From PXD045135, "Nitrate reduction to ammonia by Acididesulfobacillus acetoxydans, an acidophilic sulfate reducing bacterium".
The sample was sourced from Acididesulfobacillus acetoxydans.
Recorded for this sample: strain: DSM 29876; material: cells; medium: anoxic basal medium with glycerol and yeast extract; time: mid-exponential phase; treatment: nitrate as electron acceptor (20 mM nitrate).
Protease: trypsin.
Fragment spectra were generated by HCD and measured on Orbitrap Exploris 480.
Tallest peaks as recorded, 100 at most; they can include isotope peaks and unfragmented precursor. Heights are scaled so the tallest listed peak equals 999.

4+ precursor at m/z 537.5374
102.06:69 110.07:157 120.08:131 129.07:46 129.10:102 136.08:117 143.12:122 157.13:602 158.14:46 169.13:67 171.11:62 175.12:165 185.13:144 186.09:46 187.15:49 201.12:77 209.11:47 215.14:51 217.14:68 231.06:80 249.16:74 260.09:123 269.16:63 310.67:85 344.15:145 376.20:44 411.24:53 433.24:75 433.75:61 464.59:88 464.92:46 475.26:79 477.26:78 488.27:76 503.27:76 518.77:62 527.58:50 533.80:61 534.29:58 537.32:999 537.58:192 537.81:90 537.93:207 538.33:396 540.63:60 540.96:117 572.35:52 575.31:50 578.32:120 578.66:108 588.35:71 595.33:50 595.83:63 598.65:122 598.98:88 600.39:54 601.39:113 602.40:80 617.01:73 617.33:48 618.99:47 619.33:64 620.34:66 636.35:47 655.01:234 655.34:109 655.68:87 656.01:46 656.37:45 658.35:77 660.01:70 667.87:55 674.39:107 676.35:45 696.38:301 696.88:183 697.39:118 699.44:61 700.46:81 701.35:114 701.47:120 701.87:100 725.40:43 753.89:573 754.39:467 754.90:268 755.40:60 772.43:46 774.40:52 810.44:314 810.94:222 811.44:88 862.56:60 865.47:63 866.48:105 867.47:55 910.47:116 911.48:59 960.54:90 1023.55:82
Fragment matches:
157.13  a2
753.89  y14++
754.39  y14++ iso1
810.44  y15++
696.38  y13++
754.90  y14++ iso2
655.01  y18+++
810.94  y15++ iso1
696.88  y13++ iso1
175.12  y1
344.15  internal IDD
185.13  b2
578.32  y16+++
697.39  y13++ iso2
655.34  y18+++ iso1
578.66  y16+++ iso1
464.59  y13+++
811.44  y15++ iso2
655.68  y18+++ iso2
310.67  y5++
658.35  b19+++
620.34  y5
518.77  y9++
755.40  y14++ iso3
540.63  y15+++
667.87  y12++
575.31  y10++
158.14  a2 iso1
656.01  y18+++ iso3
464.92  y13+++ iso1
656.37  b13++
Candidate sequences: {"AIDDLIDGGKLTVTDMGTRR": 0.99}
Mods: none
Elemental formula: C89H155N27O32S
Monoisotopic mass: 2146.1052 Da
Explained intensity: 43%
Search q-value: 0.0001
Source protein: Uncharacterized protein (DEACI_1894, A0A8S0X505)
Protein positions: 49-68
Neutral mass: 2146.120 Da
Stretches of unproven order: A1-I2, G9-K10, T12-V13, T14-D15, M16-R19